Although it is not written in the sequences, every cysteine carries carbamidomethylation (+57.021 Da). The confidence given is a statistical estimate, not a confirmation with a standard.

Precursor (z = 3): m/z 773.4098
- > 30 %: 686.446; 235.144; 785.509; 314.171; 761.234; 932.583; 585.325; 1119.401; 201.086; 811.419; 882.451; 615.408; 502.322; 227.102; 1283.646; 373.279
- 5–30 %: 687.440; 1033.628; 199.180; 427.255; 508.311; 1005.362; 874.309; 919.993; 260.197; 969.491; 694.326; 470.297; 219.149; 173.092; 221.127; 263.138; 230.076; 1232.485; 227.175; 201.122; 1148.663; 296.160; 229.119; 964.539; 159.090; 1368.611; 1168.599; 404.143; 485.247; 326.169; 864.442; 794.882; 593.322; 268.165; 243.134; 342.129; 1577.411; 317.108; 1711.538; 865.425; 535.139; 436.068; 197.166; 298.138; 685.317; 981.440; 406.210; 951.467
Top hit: KILDDPEASSNDTFVALELLK [0.99]
Chemical formula: C103H168N24O36; Matched intensity: 66%; Cleavages seen: 14 of 20; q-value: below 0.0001; Protein: fumarate hydratase (TRIADDRAFT_50429, B3S033); Residues: 62-82
Fragment assignments:
int. EA-CO: 173.092
int. IL-CO: 199.180
int. EA: 201.086
int. LD-CO: 201.122
int. PE: 227.102
int. IL: 227.175
int. LD: 229.119
int. ND: 230.076
int. LE: 243.134
y2: 260.197
int. ALE-H2O: 296.160
int. PEA: 298.138
int. ALE: 314.171
int. SND: 317.108
int. DPE: 342.129
y3: 373.279
int. SSND: 404.143
b7^2: 406.210
int. ALEL: 427.255
b4: 470.297
b9^2: 485.247
y4: 502.322
y9-H2O^2: 508.311
b5: 585.325
y5: 615.408
b13-NH3^2: 685.317
y6: 686.446
y7: 785.509
b7: 811.419
b8-H2O: 864.442
b8-NH3: 865.425
b8: 882.451
y8: 932.583
b9-H2O: 951.467
b9: 969.491
y9: 1033.628
y10: 1148.663
b13-H2O: 1368.611

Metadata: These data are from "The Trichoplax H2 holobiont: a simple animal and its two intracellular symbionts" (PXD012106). Organism(s): Trichoplax sp. H2. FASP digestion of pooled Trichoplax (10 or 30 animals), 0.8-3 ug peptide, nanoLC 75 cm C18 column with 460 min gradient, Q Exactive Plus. Sample conditions: material: whole animals. Digested with trypsin. How were the ions fragmented? By HCD.